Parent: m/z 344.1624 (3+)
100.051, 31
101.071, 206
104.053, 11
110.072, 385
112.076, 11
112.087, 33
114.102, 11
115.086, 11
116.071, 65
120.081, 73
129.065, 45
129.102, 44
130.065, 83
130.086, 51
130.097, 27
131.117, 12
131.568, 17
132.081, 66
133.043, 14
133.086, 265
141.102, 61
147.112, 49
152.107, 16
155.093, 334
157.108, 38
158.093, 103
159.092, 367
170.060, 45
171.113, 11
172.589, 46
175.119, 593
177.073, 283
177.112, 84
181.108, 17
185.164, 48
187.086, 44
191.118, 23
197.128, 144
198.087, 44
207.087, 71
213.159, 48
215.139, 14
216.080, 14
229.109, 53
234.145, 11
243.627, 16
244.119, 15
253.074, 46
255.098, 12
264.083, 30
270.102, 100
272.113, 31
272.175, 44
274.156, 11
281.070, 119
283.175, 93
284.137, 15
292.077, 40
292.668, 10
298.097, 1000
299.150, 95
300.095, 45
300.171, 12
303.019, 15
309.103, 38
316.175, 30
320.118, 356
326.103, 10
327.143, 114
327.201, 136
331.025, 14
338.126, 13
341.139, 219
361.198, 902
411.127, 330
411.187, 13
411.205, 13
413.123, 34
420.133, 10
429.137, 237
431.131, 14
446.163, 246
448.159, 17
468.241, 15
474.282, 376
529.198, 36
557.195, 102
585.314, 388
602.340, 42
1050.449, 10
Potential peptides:
1. HC[+57.0215]MQLWR, 98%
Modified residues: carbamidomethylation on C2; Intensity explained: 57%; Backbone bonds with an ion: 5 of 6; Order not shown by the fragments: H1-C2
Interpreted peaks: 101.071 imm(Q), 104.053 imm(M), 110.072 imm(H), 112.087 imm(R-NH3), 133.043 imm(C(cam)), 157.108 y1-H2O, 158.093 y1-NH3, 159.092 imm(W), 172.589 y2-NH3++, 175.119 y1, 264.083 C[+57.0215]M-CO internal, 270.102 a2, 272.175 LW-CO internal, 292.077 C[+57.0215]M internal, 298.097 b2, 300.171 LW internal, 361.198 y2, 411.127 b3-H2O, 420.133 C[+57.0215]MQ internal, 429.137 b3, 474.282 y3, 529.198 a4, 557.195 b4, 585.314 y4-NH3, 602.340 y4

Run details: The sample was digested using trypsin. Instrument = Q Exactive.